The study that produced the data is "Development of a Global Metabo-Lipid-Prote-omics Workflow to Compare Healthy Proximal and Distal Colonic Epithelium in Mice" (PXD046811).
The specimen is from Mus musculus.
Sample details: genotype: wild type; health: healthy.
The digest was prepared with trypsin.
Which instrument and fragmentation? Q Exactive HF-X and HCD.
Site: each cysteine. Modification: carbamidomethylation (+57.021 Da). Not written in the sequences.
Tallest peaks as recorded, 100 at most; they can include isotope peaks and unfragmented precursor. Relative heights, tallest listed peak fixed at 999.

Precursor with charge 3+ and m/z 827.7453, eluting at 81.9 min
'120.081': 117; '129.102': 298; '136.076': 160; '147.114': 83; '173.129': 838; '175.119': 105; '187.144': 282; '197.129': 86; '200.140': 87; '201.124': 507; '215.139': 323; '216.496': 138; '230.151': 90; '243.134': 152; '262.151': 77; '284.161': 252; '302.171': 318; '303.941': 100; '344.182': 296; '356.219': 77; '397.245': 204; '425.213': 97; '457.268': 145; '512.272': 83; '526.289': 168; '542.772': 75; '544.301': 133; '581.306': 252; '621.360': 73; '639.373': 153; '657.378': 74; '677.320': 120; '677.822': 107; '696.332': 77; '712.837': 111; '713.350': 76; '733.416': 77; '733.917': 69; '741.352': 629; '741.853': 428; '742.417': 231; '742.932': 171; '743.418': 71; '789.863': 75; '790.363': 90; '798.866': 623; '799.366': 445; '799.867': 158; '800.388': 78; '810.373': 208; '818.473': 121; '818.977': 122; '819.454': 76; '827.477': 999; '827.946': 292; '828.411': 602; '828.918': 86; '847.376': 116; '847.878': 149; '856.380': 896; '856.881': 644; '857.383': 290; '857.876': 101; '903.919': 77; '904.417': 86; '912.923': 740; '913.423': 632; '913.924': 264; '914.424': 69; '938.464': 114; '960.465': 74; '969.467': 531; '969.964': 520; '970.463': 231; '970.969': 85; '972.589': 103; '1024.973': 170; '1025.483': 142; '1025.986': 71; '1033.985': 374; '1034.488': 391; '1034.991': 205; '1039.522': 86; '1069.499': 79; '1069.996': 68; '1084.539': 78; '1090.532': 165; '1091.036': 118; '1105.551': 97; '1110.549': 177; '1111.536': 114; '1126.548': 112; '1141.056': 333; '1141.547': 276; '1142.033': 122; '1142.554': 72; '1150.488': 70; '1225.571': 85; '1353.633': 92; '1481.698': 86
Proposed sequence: TVTLELLDN[Deamidated]GAGADATKNDGVYSR
Estimated probability: 99%
Formula: C104H169N29O41 | Calculated mass: 2480.2031 Da | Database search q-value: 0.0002 | Organism: Mus musculus
Peak assignments: 175.119 (y1); 262.151 (y2); 425.213 (y3); 581.306 (y5); 696.332 (y6); 810.373 (y7); 938.464 (y8); 1039.522 (y9); 1110.549 (y10); 1225.571 (y11); 1353.633 (y13); 677.320 (y13++); 712.837 (y14++); 1481.698 (y15); 741.352 (y15++); 798.866 (y16++); 856.380 (y17++); 912.923 (y18++); 969.467 (y19++); 1033.985 (y20++); 1090.532 (y21++); 1141.056 (y22++); 201.124 (b2); 302.171 (b3); 544.301 (b5); 657.378 (b6); 789.863 (y16-H2O++); 790.363 (y16-NH3++); 847.376 (y17-H2O++); 847.878 (y17-NH3++); 903.919 (y18-H2O++); 960.465 (y19-H2O++); 1024.973 (y20-H2O++); 284.161 (b3-H2O); 397.245 (b4-H2O); 526.289 (b5-H2O); 639.373 (b6-H2O); 1111.536 (b11-NH3); 173.129 (a2); 187.144 (internal TL-CO); 197.129 (internal TL-H2O); 215.139 (internal TL); 230.151 (internal TK); 243.134 (internal LE); 344.182 (internal TLE); 356.219 (internal LEL); 457.268 (internal TLEL); 136.076 (imm(Y)); 677.822 (y13++ M+1); 741.853 (y15++ M+1); 799.366 (y16++ M+1); 799.867 (y16++ M+2); 856.881 (y17++ M+1); 857.383 (y17++ M+2); 904.417 (y18-H2O++ M+1); 913.423 (y18++ M+1); 913.924 (y18++ M+2); 914.424 (y18++ M+3); 969.964 (y19++ M+1); 970.463 (y19++ M+2); 970.969 (y19++ M+3); 1025.483 (y20-H2O++ M+1); 1025.986 (y20-H2O++ M+2); 1034.488 (y20++ M+1); 1034.991 (y20++ M+2); 1091.036 (y21++ M+1)